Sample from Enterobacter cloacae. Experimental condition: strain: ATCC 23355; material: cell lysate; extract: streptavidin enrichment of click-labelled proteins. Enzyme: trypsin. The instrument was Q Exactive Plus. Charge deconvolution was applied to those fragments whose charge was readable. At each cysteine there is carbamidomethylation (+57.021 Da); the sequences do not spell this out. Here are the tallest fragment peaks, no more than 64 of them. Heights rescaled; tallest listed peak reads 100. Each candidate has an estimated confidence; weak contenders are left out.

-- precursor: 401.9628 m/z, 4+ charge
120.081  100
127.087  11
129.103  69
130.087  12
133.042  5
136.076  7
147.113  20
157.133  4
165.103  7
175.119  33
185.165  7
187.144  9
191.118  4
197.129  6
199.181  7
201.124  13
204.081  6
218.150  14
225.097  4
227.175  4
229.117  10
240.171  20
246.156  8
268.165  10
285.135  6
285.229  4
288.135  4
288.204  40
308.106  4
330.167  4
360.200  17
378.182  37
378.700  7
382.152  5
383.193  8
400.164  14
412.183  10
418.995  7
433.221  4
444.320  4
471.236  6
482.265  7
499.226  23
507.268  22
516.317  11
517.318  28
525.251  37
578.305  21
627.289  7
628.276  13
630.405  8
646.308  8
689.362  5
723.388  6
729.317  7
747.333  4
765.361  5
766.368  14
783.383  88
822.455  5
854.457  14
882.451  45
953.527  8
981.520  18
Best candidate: KIMDASHVVVFCAK
Posterior probability: 0.55
Could also be: KMLDASHVVVFCAK (confidence 0.40)
Measured neutral mass: 1603.822 Da
Matched peaks (first sequence):
120.081  100 "Imm-F"
127.087  11 "n/a"
129.103  69 "y1-H2O"
130.087  12 "y1-NH3"
133.042  5 "Imm-C(cam)"
136.076  7 "n/a"
147.113  20 "y1"
157.133  4 "n/a"
165.103  7 "n/a"
175.119  33 "n/a"
185.165  7 "n/a"
187.144  9 "n/a"
191.118  4 "n/a"
197.129  6 "n/a"
199.181  7 "n/a"
201.124  13 "y2-NH3"
204.081  6 "n/a"
218.150  14 "y2"
225.097  4 "int SH"
227.175  4 "n/a"
229.117  10 "n/a"
240.171  20 "n/a"
246.156  8 "n/a"
268.165  10 "n/a"
285.135  6 "n/a"
285.229  4 "n/a"
288.135  4 "n/a"
288.204  40 "n/a"
308.106  4 "int FC"
330.167  4 "n/a"
360.200  17 "n/a"
378.182  37 "y3"
378.700  7 "n/a"
382.152  5 "n/a"
383.193  8 "b7-H2O++"
400.164  14 "n/a"
412.183  10 "n/a"
418.995  7 "n/a"
433.221  4 "b8-NH3++"
444.320  4 "n/a"
471.236  6 "n/a"
482.265  7 "n/a"
499.226  23 "n/a"
507.268  22 "n/a"
516.317  11 "n/a"
517.318  28 "n/a"
525.251  37 "y4"
578.305  21 "n/a"
627.289  7 "n/a"
628.276  13 "n/a"
630.405  8 "n/a"
646.308  8 "n/a"
689.362  5 "n/a"
723.388  6 "y6"
729.317  7 "n/a"
747.333  4 "n/a"
765.361  5 "n/a"
766.368  14 "n/a"
783.383  88 "b7"
822.455  5 "y7"
854.457  14 "a8"
882.451  45 "b8"
953.527  8 "a9"
981.520  18 "b9"